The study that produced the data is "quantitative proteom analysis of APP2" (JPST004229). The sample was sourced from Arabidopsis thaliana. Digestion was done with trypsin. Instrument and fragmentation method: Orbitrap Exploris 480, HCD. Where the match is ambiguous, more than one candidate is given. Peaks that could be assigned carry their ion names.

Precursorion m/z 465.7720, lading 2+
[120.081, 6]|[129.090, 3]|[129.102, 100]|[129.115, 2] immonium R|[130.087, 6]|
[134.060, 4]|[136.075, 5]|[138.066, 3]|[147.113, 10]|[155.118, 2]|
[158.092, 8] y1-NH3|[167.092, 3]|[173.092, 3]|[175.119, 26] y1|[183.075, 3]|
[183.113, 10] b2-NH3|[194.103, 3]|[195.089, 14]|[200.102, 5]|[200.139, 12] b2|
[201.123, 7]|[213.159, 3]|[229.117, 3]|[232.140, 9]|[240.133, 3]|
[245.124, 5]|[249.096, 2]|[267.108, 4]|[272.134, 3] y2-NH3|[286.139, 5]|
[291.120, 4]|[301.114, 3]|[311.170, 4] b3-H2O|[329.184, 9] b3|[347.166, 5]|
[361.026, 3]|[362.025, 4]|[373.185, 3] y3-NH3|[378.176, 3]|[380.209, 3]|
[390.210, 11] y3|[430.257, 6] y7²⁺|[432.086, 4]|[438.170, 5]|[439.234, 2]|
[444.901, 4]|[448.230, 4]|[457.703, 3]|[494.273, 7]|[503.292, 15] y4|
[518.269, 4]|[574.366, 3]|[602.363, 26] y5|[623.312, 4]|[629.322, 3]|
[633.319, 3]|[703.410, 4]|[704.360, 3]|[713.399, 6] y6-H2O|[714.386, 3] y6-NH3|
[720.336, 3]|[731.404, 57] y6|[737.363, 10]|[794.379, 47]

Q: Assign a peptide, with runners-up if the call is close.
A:
1) AKEVITNR	secure, 99%

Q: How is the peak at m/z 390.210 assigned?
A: The ion y3 gives the peak at m/z 390.210; it corresponds to the last 3 residues (TNR), charge 1+.